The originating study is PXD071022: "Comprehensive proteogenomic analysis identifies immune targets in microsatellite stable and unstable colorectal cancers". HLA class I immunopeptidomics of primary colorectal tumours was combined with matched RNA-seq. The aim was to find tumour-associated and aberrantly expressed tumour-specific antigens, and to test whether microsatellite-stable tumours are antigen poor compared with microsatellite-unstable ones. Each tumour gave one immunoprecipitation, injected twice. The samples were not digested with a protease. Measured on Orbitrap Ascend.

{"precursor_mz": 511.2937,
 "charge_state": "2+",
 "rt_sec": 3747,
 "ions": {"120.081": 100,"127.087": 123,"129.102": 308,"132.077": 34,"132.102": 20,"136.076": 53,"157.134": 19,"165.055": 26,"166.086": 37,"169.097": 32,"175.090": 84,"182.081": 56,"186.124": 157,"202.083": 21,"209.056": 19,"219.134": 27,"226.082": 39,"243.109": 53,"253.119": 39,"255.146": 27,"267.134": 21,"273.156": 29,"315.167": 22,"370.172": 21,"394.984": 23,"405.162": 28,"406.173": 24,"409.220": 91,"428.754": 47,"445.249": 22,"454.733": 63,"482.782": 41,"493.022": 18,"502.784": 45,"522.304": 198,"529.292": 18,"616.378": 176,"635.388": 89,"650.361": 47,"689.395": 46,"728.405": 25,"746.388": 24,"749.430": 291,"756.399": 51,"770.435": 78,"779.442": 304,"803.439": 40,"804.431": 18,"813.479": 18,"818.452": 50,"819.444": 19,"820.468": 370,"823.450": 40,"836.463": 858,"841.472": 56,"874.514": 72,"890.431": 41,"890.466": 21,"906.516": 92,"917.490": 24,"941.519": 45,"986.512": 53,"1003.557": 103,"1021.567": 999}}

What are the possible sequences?
GKSNLLSRF (prob. 99%)

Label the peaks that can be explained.
120.081 F immonium | 166.086 y1 | 169.097 b2-NH3 | 186.124 b2 | 255.146 b3-H2O | 273.156 b3 | 315.167 int SNL | 370.172 b4-NH3 | 409.220 y3 | 428.754 b8^2+ | 482.782 y8^2+ | 502.784 prec-NH3^2+ | 522.304 y4 | 635.388 y5 | 749.430 y6 | 818.452 y7-H2O | 819.444 y7-NH3 | 836.463 y7
Likely interfering peptide: AMAVRIQAY (2+, m/z 511.78): 182.081 y1 | 253.119 y2 | 529.292 b5 | 650.361 y5 | 770.435 b7 | 820.468 y7 | 841.472 b8